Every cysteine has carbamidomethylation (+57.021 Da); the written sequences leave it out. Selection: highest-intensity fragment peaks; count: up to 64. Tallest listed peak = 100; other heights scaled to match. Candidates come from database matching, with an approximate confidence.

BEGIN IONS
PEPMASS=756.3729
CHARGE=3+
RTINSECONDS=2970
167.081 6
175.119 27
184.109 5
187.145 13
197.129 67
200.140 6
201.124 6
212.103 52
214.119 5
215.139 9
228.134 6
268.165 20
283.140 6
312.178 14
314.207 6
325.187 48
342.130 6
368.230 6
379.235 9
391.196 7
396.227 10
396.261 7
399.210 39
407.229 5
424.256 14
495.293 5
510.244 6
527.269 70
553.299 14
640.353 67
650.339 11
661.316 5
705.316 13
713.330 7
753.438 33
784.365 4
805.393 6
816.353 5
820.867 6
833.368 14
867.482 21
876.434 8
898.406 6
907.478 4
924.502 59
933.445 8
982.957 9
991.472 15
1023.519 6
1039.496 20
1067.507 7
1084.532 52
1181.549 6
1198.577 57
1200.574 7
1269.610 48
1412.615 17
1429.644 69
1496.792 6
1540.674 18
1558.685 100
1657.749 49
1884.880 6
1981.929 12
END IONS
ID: LTAPNLVECANCGNLIQSHR [very strong]
Modifications: only the fixed ones
Formula: C93H155N31O31S2
Calculated monoisotopic mass: 2266.0947 Da
Error: +1.0 ppm
Cleavages seen: 17 of 19
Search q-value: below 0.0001
Protein match: Large ribosomal subunit protein bL32 (rpmF, A0AAE6IUA6)
Position in protein: 23-42
Neutral mass: 2266.097 Da
Order not shown by the fragments: L1-T2, N5-L6
Fragment matches: {"175.119": "y1", "312.178": "y2", "399.210": "y3", "527.269": "y4", "640.353": "y5", "753.438": "y6", "867.482": "y7", "924.502": "y8", "1084.532": "y9", "1198.577": "y10", "1269.610": "y11", "1429.644": "y12", "1558.685": "y13", "1657.749": "y14", "1884.880": "y16", "1981.929": "y17", "991.472": "y17++", "661.316": "y17+++", "215.139": "b2", "510.244": "y4-NH3", "907.478": "y8-NH3", "1067.507": "y9-NH3", "1181.549": "y10-NH3", "1412.615": "y12-NH3", "1540.674": "y13-H2O", "820.867": "y14-NH3++", "982.957": "y17-NH3++", "197.129": "b2-H2O", "268.165": "b3-H2O", "187.145": "a2", "184.109": "int(PN-CO)", "200.140": "int(NL-CO)", "212.103": "int(PN)", "228.134": "int(NL)", "283.140": "int(APN)", "325.187": "int(PNL)", "396.227": "int(APNL)", "424.256": "int(PNLV)", "553.299": "int(PNLVE)", "713.330": "int(PNLVEC)"}

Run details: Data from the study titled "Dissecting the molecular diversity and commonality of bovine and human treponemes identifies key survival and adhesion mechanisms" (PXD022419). Sample details: organism: Treponema phagedenis; material: cell pellet. Proteolysis: trypsin. The instrument used was Q Exactive.